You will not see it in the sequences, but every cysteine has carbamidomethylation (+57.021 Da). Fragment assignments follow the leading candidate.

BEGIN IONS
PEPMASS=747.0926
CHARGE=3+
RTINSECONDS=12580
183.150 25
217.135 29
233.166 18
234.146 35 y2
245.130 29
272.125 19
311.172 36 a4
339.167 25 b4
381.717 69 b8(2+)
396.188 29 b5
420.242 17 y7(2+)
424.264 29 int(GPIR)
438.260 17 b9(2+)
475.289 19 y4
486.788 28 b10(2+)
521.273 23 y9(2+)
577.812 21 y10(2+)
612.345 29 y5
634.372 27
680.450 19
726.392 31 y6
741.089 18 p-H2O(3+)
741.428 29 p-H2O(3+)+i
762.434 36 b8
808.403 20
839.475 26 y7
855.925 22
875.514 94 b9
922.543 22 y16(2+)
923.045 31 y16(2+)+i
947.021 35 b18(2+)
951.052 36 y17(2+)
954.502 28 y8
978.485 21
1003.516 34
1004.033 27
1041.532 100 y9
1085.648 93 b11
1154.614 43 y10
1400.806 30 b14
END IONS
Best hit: [-17.0265]-QGGLGPIRIPLLSDLNHQISK
Probability: 0.99
Other candidates: none in contention
Modifications: cyclisation to pyroglutamate on the N-terminus | Monoisotopic mass: 2238.2485 Da | Explained intensity: 78% | Bonds covered: 14 of 20 | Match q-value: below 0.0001 | Species: Mus musculus | Precursor neutral mass: 2238.256 Da

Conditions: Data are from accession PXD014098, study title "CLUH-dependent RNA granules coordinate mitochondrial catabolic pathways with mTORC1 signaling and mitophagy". The analysed material came from Mus musculus. Recorded for this sample: material: primary hepatocytes; genotype: liver-specific Cluh knockout. Digestion: trypsin. How were the spectra acquired? On Q Exactive, using HCD.